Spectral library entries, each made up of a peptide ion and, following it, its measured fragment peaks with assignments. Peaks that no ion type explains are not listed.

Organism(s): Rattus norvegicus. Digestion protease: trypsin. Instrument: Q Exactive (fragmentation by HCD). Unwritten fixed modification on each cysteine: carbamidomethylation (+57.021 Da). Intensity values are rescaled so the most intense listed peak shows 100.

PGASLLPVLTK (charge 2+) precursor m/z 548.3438
- 155.081 100 b_2
- 557.366 75 y_5
- 998.622 54 y_10
- 147.113 49 y_1
- 226.118 45 b_3
- 248.161 31 y_2
- 539.322 23 b_6
- 670.450 22 y_6
- 295.139 20 b_4-18
Est. probability: 0.99